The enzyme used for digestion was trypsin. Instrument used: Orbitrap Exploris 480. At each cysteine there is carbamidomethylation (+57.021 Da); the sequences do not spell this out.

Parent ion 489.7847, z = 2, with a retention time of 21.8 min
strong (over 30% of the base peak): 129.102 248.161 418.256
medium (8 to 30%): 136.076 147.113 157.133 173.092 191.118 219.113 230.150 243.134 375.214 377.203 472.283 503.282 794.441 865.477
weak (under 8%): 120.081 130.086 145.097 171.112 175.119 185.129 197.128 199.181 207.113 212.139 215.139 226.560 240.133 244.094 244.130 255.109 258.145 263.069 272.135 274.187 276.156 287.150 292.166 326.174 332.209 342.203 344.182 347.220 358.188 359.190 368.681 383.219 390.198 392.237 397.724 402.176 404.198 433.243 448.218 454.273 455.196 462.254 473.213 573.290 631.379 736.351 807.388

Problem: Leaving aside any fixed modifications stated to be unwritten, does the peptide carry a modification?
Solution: The answer is no.

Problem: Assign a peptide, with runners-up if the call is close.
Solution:
1. IAYKLNEK 0.99

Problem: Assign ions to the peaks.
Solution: 147.113 is y1, 276.156 is y2, 390.198 is y3, 503.282 is y4, 631.379 is y5, 794.441 is y6, 397.724 is y6^2+, 865.477 is y7, 433.243 is y7^2+, 185.129 is b2, 129.102 is y1-18, 130.086 is y1-17, 258.145 is y2-18, 157.133 is a2, 136.076 is Y immonium
Likely interfering peptide: TAAYGHFGR [z=2] - 173.092 is b2, 175.119 is y1, 244.130 is b3, 573.290 is y5, 736.351 is y6, 807.388 is y7